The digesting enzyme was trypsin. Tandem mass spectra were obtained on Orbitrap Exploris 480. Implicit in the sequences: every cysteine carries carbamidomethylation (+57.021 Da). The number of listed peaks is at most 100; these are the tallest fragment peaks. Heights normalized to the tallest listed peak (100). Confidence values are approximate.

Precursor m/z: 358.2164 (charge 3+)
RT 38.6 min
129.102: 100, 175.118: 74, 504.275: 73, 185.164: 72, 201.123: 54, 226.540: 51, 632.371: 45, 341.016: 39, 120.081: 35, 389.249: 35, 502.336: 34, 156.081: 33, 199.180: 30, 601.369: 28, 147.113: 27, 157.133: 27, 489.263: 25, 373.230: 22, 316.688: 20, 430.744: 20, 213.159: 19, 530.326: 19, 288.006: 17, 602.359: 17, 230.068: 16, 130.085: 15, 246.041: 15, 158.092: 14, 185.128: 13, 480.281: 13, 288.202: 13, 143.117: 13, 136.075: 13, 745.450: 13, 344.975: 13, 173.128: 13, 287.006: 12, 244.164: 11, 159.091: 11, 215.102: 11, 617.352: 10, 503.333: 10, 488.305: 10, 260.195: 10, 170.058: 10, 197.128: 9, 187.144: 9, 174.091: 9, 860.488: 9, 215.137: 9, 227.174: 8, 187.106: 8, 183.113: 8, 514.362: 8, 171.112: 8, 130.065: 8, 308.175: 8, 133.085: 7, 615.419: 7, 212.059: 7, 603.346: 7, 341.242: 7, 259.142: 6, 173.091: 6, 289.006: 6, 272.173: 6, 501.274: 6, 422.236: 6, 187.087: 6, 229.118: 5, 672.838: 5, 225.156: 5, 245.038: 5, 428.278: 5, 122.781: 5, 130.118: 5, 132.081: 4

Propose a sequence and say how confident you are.
LVDLKDTIR - 99%

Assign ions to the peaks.
* 175.118 = y1
* 288.202 = y2
* 389.249 = y3
* 504.275 = y4
* 632.371 = y5
* 316.688 = y5++
* 745.450 = y6
* 373.230 = y6++
* 860.488 = y7
* 430.744 = y7++
* 480.281 = y8++
* 213.159 = b2
* 158.092 = y1-NH3
* 308.175 = y5-NH3++
* 185.164 = a2

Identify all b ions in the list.
b2.

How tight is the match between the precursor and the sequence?
Using the theoretical m/z of 358.2169, one obtains an error of -1.3 ppm.

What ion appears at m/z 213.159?
The identity of the m/z 213.159 peak is b2: the first 2 residues (LV), charge 1+.

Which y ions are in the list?
y1, y2, y3, y4, y5, y6, y7 and y8.